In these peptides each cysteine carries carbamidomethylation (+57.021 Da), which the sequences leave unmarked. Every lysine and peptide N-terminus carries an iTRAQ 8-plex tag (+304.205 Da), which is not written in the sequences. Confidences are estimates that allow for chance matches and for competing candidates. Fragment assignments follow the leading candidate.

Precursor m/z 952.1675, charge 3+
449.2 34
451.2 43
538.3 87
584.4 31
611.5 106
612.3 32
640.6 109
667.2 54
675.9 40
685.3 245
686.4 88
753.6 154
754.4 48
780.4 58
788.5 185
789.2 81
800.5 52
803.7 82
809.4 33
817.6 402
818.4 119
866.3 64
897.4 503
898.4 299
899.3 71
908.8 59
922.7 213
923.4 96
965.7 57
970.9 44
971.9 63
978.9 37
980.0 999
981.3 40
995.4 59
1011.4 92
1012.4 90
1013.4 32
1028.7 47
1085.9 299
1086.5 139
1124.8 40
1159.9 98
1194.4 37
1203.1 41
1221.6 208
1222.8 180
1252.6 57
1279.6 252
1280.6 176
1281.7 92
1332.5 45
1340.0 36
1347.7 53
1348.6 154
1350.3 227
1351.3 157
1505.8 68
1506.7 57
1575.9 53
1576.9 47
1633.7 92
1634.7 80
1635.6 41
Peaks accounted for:
- y1 +K, 451.2
- y2 +S, 538.3
- y3 +F, 685.3
- y4 +D, 800.5
- y5 +P, 897.4
- y5(2+), 449.2
- y6 +N, 1011.4
- y8 +PL, 1221.6
- y8(2+), 611.5
- y11(2+) +PEQ, 788.5
- b4, 866.3
- b5 +E, 995.4
- b9, 1279.6
- b9(2+), 640.6
- b11 +PE, 1505.8
- b11(2+), 753.6
- b12 +Q, 1633.7
- b12(2+), 817.6
- b14(2+) +PL, 922.7
- b17(2+) +NPD, 1085.9
- y3 iso1, 686.4
- y5 iso1, 898.4
- y8 iso1, 1222.8
- b9 iso1, 1280.6
- b11 iso1, 1506.7
- b12 iso1, 1634.7
Peptide: REFEEGGGLPEQPLNPDFSK
Confidence: high
Alternative assignments: nothing close
Cleavages seen: 11 of 19
Species: Saccharomyces cerevisiae
Measured neutral mass: 2853.481 Da
Order not shown by the fragments: R1-E4, G6-L9, P10-E11, P13-L14

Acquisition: The sample was taken from Saccharomyces cerevisiae. The study presents a quality control platform for isobaric-tag (TMTpro) quantification built on a Triple Knock-Out yeast digest standard, in which knockout channels reveal ratio compression from ion interference. Labelled standard digests are acquired with different acquisition methods to compare interference and instrument performance. Yeast digests labelled with TMTpro following the SL-TMT protocol; analysed on Orbitrap Fusion/Fusion Lumos by real-time search SPS-MS3 or high-resolution MS2. Digestion enzyme: trypsin. MS/MS fragmentation: CID. Fragment masses are of low resolution, good to about 0.5 m/z.